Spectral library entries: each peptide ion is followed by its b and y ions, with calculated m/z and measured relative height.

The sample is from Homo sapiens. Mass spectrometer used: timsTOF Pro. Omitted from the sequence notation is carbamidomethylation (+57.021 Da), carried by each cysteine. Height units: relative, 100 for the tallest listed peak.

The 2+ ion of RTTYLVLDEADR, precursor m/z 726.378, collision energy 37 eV
	258.156 [46] "b_2"
	361.183 [46] "y_3"
	490.226 [100] "y_4"
	522.267 [48] "b_4"
	605.253 [24] "y_5"
	635.351 [60] "b_5"
	734.420 [11] "b_6"
	817.405 [69] "y_7"
	847.504 [24] "b_7"
	930.489 [33] "y_8"
	962.531 [74] "b_8"
	1091.573 [58] "b_9"
	1093.552 [46] "y_9"
	1194.600 [25] "y_10"
	1277.637 [65] "b_11"
	1295.648 [52] "y_11"

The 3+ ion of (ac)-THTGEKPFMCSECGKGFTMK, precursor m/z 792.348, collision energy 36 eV
	536.250 [10] "b_9(2+)"
	791.830 [24] "y_13(2+)"
	793.384 [49] "b_7"
	904.404 [100] "y_15(2+)"
	928.438 [57] "y_8"
	968.925 [65] "y_16(2+)"
	1049.445 [49] "b_18(2+)"
	1057.480 [21] "y_9"
	1116.489 [88] "y_19(2+)"